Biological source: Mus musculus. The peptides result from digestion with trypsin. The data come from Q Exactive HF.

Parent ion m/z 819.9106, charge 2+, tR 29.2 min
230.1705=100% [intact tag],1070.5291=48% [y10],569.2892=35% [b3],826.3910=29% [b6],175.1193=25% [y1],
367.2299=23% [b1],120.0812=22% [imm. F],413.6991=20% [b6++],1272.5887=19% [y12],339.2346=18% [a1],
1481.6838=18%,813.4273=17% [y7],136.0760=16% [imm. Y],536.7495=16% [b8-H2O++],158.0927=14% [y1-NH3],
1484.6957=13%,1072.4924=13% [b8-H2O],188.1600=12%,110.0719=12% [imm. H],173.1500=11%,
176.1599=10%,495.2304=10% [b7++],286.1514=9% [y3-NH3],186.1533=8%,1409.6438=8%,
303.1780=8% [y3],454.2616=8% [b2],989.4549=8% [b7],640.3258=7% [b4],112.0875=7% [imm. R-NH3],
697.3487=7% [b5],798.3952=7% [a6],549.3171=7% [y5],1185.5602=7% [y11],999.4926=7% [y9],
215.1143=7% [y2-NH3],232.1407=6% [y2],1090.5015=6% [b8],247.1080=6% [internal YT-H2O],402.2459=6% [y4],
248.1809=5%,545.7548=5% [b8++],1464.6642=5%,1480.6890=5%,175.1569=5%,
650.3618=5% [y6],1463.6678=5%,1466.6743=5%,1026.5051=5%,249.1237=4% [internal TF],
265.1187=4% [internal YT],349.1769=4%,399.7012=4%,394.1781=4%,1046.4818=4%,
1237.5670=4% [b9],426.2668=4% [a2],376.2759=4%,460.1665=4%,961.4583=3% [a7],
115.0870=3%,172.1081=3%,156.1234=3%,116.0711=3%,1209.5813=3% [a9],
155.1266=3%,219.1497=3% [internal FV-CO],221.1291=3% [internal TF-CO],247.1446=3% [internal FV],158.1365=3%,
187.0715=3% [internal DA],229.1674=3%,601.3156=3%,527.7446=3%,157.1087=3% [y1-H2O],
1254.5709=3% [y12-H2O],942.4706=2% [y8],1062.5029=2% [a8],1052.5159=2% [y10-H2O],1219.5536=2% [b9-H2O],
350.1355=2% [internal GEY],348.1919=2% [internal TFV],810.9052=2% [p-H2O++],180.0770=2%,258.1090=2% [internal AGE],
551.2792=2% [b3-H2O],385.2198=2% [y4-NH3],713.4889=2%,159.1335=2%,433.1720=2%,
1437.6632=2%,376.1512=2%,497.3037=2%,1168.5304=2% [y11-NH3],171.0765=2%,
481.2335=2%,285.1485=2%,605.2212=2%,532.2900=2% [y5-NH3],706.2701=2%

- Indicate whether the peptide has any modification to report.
  Yes, report a TMT 6/10/11-plex tag on the N-terminus.

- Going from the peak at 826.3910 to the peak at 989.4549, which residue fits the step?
  gap=163.0639; residue=tyrosine (Y); residue mass=163.0633

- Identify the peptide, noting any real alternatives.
  [+229.1629]-HSDAGEYTFVAGR (99%)

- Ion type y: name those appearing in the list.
  y1, y2, y3, y4, y5, y6, y7, y8, y9, y10, y11 and y12.

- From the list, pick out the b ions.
  b1, b2, b3, b4, b5, b6, b7, b8 and b9.

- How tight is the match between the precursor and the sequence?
  The mass error is +4.0 ppm, as the calculated m/z is 819.9073.

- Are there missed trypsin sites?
  No missed sites.